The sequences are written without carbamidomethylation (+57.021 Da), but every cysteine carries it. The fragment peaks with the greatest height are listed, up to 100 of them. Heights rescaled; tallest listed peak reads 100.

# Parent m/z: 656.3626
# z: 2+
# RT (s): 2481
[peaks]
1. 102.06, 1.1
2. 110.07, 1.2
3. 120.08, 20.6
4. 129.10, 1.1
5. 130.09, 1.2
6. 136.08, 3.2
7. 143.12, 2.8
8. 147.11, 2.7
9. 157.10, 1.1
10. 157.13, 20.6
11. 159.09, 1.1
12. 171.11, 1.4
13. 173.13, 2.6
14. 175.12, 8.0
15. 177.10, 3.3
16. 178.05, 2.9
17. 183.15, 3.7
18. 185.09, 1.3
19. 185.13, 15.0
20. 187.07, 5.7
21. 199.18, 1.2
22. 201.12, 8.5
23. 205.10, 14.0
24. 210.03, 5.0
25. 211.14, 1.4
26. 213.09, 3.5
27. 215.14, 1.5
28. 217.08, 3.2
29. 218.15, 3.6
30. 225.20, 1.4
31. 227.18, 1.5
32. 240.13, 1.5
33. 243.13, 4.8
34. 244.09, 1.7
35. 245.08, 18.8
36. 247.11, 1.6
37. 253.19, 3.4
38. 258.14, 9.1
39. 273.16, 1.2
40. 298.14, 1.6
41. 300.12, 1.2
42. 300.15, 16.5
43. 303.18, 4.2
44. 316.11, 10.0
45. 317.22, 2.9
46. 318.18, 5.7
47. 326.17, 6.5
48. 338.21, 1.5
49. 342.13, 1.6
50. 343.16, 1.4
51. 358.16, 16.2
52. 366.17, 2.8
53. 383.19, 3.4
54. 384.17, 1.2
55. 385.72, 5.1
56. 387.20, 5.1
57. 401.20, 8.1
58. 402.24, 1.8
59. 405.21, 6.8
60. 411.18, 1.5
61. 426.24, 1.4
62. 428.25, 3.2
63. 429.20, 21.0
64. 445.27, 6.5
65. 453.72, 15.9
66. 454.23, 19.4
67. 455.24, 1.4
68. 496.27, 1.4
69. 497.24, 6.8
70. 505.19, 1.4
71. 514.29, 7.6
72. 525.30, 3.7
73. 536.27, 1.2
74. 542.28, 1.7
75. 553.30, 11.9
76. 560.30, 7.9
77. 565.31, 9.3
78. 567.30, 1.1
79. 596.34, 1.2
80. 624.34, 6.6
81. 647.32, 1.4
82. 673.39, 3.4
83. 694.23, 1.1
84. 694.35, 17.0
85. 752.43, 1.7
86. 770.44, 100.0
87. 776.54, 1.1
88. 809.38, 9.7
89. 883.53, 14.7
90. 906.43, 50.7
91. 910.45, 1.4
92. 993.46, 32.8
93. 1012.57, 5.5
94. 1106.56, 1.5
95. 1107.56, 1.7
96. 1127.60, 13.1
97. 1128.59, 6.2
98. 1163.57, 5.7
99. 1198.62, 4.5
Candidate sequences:
#1 LADELPIDQVAK (prob. 0.99)
Modifications: none; Calculated mass: 1310.7082 Da; Matched intensity: 50%; Cleavages seen: 11 of 11; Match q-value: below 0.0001; Stretches of unproven order: none
Peak assignments: 770.44 = y7, 429.20 = b4, 157.13 = a2, 454.23 = internal PIDQ, 300.15 = b3, 358.16 = internal DEL, 185.13 = b2, 883.53 = y8, 1127.60 = y10, 553.30 = internal PIDQV, 316.11 = internal ADE, 201.12 = y2-NH3, 401.20 = a4, 560.30 = y5, 514.29 = a5, 624.34 = internal PIDQVA, 445.27 = y4, 326.17 = internal PID, 1012.57 = y9, 385.72 = y7²⁺, 1198.62 = y11, 218.15 = y2, 673.39 = y6, 428.25 = y4-NH3, 317.22 = y3, 147.11 = y1, 542.28 = b5, 752.43 = b7, 411.18 = b4-H2O, 343.16 = internal DQV, 130.09 = y1-NH3, 129.10 = y1-H2O, 102.06 = E immonium
Probably co-isolated: FGISPDEYVQR, 2+, precursor 655.82. Ions: 175.12 = y1, 205.10 = b2, 303.18 = y2, 318.18 = b3, 402.24 = y3, 405.21 = b4, 565.31 = y4, 694.35 = y5, 809.38 = y6, 906.43 = y7, 993.46 = y8, 1163.57 = y10

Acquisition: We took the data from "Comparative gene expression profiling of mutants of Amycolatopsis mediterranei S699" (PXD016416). The sample material stems from Amycolatopsis mediterranei S699. Sample details: material: cells. For digestion, trypsin was used. The data come from Q Exactive.